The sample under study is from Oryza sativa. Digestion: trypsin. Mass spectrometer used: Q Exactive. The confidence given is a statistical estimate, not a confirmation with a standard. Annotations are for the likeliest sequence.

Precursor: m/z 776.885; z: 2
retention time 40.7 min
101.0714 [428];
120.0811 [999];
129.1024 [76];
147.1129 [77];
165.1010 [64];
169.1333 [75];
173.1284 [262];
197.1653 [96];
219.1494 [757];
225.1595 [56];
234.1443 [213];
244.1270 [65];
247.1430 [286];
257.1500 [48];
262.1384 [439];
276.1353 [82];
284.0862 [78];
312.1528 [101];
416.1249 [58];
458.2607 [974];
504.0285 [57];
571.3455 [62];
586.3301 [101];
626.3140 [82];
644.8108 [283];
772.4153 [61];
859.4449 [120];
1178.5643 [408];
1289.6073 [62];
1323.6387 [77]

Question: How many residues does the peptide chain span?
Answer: It contains 14 residues.

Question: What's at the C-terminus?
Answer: Lysine, written K.

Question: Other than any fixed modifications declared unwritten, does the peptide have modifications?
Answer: No, nothing to report.

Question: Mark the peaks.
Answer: 147.11 [y1], 262.14 [y2], 458.26 [y4], 571.35 [y5], 772.42 [y7], 859.44 [y8], 1178.56 [y11], 247.14 [b2], 129.10 [y1-H2O], 244.13 [y2-H2O], 1289.61 [y12-NH3], 644.81 [y12-H2O(2+)], 219.15 [a2], 276.14 [int(FQ)], 312.15 [int(PVD)], 101.07 [imm. Q], 120.08 [imm. F]

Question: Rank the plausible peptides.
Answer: VFQGDFSSNLPVDK, probability 0.99